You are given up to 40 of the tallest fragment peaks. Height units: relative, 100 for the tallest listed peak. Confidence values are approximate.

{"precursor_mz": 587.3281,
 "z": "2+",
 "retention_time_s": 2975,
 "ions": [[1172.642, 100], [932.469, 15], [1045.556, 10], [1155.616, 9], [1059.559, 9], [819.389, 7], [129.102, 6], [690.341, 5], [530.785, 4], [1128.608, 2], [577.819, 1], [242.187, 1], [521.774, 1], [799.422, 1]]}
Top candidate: KLLEGEESRL
Confidence in the match: 0.50
Could also be: KLLEGEESRI (prob. 0.50)
Peaks accounted for for the leading candidate:
m/z 932.469: y8
m/z 1045.556: y9
m/z 819.389: y7
m/z 690.341: y6
m/z 242.187: b2
m/z 799.422: b7

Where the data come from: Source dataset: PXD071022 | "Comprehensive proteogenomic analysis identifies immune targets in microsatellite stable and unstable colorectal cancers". Source species: Homo sapiens. Sample details: material: primary tumor tissue (colon); clinical group: mucinous adenocarcinoma; extract: HLA class I peptides (W6/32 immunoprecipitation). These peptides were analyzed without prior protease digestion. Instrument of acquisition: Orbitrap Ascend.